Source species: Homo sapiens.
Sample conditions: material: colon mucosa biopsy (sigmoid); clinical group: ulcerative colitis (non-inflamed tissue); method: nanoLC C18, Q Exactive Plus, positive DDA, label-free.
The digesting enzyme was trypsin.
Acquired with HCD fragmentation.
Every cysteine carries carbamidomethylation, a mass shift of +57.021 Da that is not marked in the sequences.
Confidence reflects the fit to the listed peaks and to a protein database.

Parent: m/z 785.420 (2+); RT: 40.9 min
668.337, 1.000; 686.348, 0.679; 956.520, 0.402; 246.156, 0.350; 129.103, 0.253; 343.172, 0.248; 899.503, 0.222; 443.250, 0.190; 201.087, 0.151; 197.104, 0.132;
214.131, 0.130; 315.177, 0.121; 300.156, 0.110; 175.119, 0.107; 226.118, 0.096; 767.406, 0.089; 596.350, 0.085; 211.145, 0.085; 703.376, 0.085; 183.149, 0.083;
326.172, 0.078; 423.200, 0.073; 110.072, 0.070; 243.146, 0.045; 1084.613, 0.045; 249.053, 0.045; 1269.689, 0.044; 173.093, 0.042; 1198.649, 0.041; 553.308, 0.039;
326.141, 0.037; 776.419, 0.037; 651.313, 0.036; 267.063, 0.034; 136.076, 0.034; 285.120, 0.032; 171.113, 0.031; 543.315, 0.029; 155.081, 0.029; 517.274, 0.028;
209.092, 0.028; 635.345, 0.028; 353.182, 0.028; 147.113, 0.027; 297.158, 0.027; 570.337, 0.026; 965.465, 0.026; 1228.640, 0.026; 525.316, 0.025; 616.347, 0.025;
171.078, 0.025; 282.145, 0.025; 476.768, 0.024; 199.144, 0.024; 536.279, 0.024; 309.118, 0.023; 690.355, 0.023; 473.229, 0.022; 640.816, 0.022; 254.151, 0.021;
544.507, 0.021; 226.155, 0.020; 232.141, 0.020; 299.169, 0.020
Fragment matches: y7-NH3 at 686.348; y10 at 956.520; y2 at 246.156; y3-H2O at 343.172; y9 at 899.503; b2 at 201.087; b3 at 300.156; y1 at 175.119; b8 at 767.406; y7 at 703.376; int NK at 243.146; y11 at 1084.613; y13 at 1269.689; a2 at 173.093; y12 at 1198.649; precursor-NH3²⁺ at 776.419; int AV at 171.113; int GP at 155.081; y5 at 517.274; y13²⁺ at 635.345; b4-H2O at 353.182; y6 at 616.347; b3-H2O at 282.145; int GPV at 254.151
What it could be:
  EAVANKGPVSVGVDAR selected as M+1 0.90
Modifications: none; Theoretical neutral mass: 1567.8318 Da; Bonds covered: 12 of 15; Organism: Homo sapiens; Stretches of unproven order: E1-A2, G12-D14